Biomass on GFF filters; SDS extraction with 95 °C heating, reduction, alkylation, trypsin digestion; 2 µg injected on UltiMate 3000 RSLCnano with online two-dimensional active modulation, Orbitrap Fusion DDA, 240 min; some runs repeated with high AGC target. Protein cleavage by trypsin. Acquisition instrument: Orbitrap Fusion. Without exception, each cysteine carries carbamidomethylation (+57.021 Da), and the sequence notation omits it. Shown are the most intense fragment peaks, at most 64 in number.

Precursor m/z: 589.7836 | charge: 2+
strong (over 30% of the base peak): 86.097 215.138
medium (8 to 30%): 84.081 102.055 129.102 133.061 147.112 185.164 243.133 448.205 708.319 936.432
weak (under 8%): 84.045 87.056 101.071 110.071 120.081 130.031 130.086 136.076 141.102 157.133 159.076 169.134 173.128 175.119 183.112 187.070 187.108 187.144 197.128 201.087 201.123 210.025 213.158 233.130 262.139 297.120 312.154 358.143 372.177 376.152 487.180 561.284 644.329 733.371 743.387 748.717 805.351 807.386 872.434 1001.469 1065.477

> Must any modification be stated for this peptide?
Yes. What should be reported: oxidation on M5.

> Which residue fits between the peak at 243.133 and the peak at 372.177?
The gap comes to 129.044. The residue that fits is glutamate (E), residue mass 129.043.

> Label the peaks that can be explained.
147.112 -> y1; 262.139 -> y2; 448.205 -> y4; 561.284 -> y5; 708.319 -> y6; 807.386 -> y7; 936.432 -> y8; 1065.477 -> y9; 243.133 -> b2; 372.177 -> b3; 129.102 -> y1-H2O; 130.086 -> y1-NH3; 743.387 -> y7-CH4SO; 872.434 -> y8-CH4SO; 1001.469 -> y9-CH4SO; 215.138 -> a2; 159.076 -> int GE-CO; 187.070 -> int GE; 358.143 -> int EVM[Oxidation]-H2O; 376.152 -> int EVM[Oxidation]; 84.045 -> imm. E-H2O; 84.081 -> imm. K-NH3; 86.097 -> imm. L/I; 102.055 -> imm. E

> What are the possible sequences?
#1 IEEVM[Oxidation]IGEDK: 0.99